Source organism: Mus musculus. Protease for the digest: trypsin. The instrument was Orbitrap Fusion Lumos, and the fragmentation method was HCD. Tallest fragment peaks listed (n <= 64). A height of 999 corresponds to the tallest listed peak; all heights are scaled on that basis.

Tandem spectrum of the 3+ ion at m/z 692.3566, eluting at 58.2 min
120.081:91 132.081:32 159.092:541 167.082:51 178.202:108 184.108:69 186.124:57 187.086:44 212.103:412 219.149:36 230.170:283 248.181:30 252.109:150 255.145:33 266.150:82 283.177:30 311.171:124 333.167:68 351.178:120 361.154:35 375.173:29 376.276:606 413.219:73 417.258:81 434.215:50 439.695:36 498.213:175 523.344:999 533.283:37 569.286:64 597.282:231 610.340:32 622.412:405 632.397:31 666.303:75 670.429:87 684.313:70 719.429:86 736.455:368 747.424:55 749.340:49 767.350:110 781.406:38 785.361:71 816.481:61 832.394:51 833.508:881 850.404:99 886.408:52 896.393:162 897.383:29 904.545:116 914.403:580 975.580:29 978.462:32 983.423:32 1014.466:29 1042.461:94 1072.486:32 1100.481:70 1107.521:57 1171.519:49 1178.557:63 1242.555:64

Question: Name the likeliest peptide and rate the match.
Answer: HNVM[Oxidation]VSTEWAAPNVFK[TMT6plex] - confident, 99%

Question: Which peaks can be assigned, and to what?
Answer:
- 376.276: y1
- 523.344: y2
- 622.412: y3
- 736.455: y4
- 833.508: y5
- 417.258: y5++
- 904.545: y6
- 975.580: y7
- 252.109: b2
- 351.178: b3
- 498.213: b4
- 597.282: b5
- 684.313: b6
- 785.361: b7
- 914.403: b8
- 1100.481: b9
- 1171.519: b10
- 1242.555: b11
- 850.404: b15++
- 719.429: y4-NH3
- 816.481: y5-NH3
- 333.167: b3-H2O
- 434.215: b4-CH4SO
- 533.283: b5-CH4SO
- 666.303: b6-H2O
- 767.350: b7-H2O
- 896.393: b8-H2O
- 897.383: b8-NH3
- 1107.521: b10-CH4SO
- 1178.557: b11-CH4SO
- 569.286: a5
- 886.408: a8
- 1072.486: a9
- 184.108: int(PN-CO)
- 212.103: int(PN)
- 311.171: int(PNV)
- 361.154: int(NVM[Oxidation])
- 120.081: imm(F)
- 159.092: imm(W)
- 230.170: tag ion